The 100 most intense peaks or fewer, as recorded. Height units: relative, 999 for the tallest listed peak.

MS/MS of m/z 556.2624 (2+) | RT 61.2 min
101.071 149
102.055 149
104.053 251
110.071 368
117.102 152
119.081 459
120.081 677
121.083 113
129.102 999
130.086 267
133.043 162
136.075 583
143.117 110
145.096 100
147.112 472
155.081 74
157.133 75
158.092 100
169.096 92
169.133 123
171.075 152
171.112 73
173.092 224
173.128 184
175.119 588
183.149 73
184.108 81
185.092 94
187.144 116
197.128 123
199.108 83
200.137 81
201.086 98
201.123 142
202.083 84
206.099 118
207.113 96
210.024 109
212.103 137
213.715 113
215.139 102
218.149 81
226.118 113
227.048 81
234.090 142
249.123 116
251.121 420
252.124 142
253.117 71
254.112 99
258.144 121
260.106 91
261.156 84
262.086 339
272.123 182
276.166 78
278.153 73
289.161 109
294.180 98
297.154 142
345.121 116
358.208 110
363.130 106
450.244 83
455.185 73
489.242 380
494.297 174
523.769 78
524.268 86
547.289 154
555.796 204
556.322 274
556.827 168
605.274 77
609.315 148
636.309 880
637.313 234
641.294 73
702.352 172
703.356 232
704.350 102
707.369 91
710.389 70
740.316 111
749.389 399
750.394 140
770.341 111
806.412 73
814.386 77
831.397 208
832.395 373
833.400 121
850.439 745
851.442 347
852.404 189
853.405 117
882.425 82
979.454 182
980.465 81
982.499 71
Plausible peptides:
1) TC(+57.02)TIFGQER | 99%
Monoisotopic mass: 1110.5128 Da; Error: -2.3 ppm; Cleavages seen: 5 of 8; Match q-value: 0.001; Source protein: Uncharacterized protein (DPMN_031324, A0A9D4RH80); Residues: 802-810; Neutral mass: 1110.510 Da
Matched peaks: y1 175.119, y4 489.242, y5 636.309, y6 749.389, y7 850.439, b2 262.086, b3 363.130, y1-NH3 158.092, b3-H2O 345.121, b5-H2O 605.274, a2 234.090, Q immonium 101.071, E immonium 102.055, F immonium 120.081, C(cam) immonium 133.043, F immonium isotope 121.083, y5 isotope 637.313, y6 isotope 750.394, y7 isotope 851.442

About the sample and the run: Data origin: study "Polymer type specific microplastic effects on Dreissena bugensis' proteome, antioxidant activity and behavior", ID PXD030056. Source species: Dreissena rostriformis bugensis. Digestive gland lysed in urea/thiourea/CHAPS buffer, sonicated, reduced, alkylated and trypsin-digested in solution; nano-LC on PepMap C18 (50 cm) with 170 min gradient; Q Exactive HF-X data-dependent acquisition, top 15. Recorded for this sample: material: digestive gland. Protease: trypsin. For these measurements the instrument was Q Exactive HF-X.